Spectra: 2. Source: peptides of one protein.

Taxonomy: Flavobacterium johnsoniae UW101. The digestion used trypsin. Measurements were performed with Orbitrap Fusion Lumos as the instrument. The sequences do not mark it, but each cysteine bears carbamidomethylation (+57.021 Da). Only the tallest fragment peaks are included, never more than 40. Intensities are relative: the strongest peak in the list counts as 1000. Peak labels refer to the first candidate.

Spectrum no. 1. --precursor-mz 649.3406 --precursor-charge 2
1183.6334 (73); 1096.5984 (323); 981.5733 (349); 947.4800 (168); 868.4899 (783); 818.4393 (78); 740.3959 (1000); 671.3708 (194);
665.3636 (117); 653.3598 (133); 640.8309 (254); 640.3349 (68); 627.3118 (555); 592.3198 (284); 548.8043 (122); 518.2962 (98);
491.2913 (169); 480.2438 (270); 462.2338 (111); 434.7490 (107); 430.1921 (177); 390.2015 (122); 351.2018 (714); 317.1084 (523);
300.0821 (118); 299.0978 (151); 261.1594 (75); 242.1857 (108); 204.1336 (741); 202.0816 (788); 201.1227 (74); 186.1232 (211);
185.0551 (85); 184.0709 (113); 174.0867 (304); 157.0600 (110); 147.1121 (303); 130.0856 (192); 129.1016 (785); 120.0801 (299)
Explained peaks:
120.0801 immonium F
129.1016 y1-H2O
130.0856 y1-NH3
147.1121 y1
174.0867 a2
184.0709 b2-H2O
185.0551 b2-NH3
186.1232 y2-H2O
202.0816 b2
204.1336 y2
242.1857 internal LK
261.1594 internal LF
299.0978 b3-H2O
300.0821 b3-NH3
317.1084 b3
351.2018 y3
390.2015 internal LFE
430.1921 b4
434.7490 y7++
462.2338 y4-H2O
480.2438 y4
491.2913 y8++
518.2962 internal KLFE
548.8043 y9++
592.3198 y10++
627.3118 y5
640.3349 precursor-H2O++
640.8309 precursor-NH3++
653.3598 b6-H2O
671.3708 b6
740.3959 y6
818.4393 b7
868.4899 y7
947.4800 b8
981.5733 y8
1096.5984 y9
1183.6334 y10
Top hit: NSDLKLFEFGK (99%)

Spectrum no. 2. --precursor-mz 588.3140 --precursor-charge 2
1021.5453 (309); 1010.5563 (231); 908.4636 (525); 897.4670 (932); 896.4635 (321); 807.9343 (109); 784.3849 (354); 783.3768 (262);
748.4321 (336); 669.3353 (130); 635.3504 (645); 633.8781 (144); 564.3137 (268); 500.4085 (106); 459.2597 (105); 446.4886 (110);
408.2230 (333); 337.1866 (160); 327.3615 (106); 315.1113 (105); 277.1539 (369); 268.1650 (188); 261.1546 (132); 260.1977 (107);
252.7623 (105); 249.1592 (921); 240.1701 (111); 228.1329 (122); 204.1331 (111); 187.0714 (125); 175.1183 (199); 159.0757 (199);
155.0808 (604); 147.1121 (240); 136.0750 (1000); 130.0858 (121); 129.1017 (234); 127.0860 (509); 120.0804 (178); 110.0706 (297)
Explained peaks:
120.0804 immonium F
127.0860 a2
129.1017 y1-H2O
130.0858 y1-NH3
147.1121 y1
155.0808 b2
204.1331 y2
228.1329 internal AGV
240.1701 a3
261.1546 y3
268.1650 b3
408.2230 y4
564.3137 y6
635.3504 y7
669.3353 b7
748.4321 y8
897.4670 b9-H2O
908.4636 y9
1021.5453 y10
Top hit: GPLCIAGVFGGK (99%)

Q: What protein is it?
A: Phenylalanine--tRNA ligase beta subunit (pheT, A5FFM8).

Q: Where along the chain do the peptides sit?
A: GPLCIAGVFGGK (322-333), NSDLKLFEFGK (580-590).

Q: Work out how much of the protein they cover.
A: The coverage comes to 23 of 806 residues, or 3%.